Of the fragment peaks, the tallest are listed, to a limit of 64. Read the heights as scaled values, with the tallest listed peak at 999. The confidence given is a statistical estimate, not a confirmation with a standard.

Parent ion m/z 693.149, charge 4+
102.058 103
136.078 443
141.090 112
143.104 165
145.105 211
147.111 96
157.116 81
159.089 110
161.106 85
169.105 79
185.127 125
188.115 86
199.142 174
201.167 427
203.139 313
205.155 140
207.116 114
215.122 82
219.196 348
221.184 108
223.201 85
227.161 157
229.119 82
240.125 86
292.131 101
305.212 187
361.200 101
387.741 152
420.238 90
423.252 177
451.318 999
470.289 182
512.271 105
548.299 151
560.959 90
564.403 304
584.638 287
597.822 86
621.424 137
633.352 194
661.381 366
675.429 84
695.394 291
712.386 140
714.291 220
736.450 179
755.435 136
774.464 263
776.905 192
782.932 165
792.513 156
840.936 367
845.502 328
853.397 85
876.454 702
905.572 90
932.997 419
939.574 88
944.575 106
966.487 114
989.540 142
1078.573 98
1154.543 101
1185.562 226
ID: (+304.21)-SK(+304.21)DPNDGTEQALLVELK(+304.21)
Confidence: 0.99
Also possible: -
PTMs: an iTRAQ 8-plex tag on the N-terminus, an iTRAQ 8-plex tag on K2 and an iTRAQ 8-plex tag on K17; Matched intensity: 34%; Cleavages seen: 10 of 16; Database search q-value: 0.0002; Observed mass: 2768.567 Da
Peak labels:
305.212 → whole tag
451.318 → y(1)
470.289 → b(3)++
564.403 → y(2)
633.352 → b(6)++
675.429 → y(3)-H2O
712.386 → b(8)++
776.905 → b(9)++
792.513 → y(4)
840.936 → b(10)++
876.454 → b(11)++
932.997 → b(12)++
939.574 → b(3)
989.540 → b(13)++

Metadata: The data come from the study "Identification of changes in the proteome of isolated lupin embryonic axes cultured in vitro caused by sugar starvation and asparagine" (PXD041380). Species listed for the study: Lupinus albus and Lupinus mutabilis. Recorded for this sample: material: embryonic axes; time: 96 h in vitro culture; medium: Heller medium. Cleaved with trypsin. Instrument: Q Exactive.